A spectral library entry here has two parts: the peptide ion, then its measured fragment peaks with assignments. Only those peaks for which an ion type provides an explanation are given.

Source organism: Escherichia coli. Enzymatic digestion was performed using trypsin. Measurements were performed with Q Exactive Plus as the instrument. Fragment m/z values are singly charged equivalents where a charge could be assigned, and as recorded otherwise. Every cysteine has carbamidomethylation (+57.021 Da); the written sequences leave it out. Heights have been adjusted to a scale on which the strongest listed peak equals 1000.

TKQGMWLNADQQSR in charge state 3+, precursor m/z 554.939
[158.093, 65] [y1-17], [159.092, 525] [Imm-W], [175.120, 137] [y1], [230.150, 172] [b2], [262.150, 168] [y2], [390.210, 175] [y3],
[501.238, 117] [y4-17], [518.269, 647] [y4], [633.296, 610] [y5], [704.337, 661] [y6], [732.350, 352] [b6], [818.375, 1000] [y7],
[845.439, 115] [b7]
Reliability: 0.99

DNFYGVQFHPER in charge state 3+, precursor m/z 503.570
[101.071, 49] [Imm-Q], [110.072, 95] [Imm-H], [120.081, 939] [Imm-F], [136.076, 413] [Imm-Y], [175.119, 144] [y1], [202.082, 134] [a2],
[212.067, 49] [b2-18], [213.050, 78] [b2-17], [230.077, 604] [b2], [285.156, 94] [internal-GVQ], [398.200, 66] [y6-18^2], [401.214, 520] [y3],
[407.207, 56] [y6^2], [538.275, 293] [y4], [566.776, 176] [y9^2], [685.337, 288] [y5], [796.373, 187] [y6-17], [813.398, 301] [y6],
[969.488, 1000] [y8]
Reliability: 0.99

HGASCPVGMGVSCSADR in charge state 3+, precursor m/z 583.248
[104.053, 240] [Imm-M], [175.119, 206] [y1], [189.068, 36] [internal-GM], [257.099, 30] [b5^2], [305.625, 77] [b6^2], [355.153, 50] [b7^2],
[383.669, 193] [b8^2], [448.217, 58] [y4], [468.698, 32] [b10-18^2], [477.700, 29] [b10^2], [495.174, 69] [b5-18], [513.188, 794] [b5],
[608.246, 208] [y5], [681.315, 224] [a7], [695.276, 1000] [y6], [709.311, 76] [b7], [766.329, 509] [b8], [794.343, 182] [y7],
[851.361, 723] [y8], [897.370, 31] [b9], [954.387, 275] [b10], [982.405, 35] [y9], [1039.428, 608] [y10]
Reliability: 0.99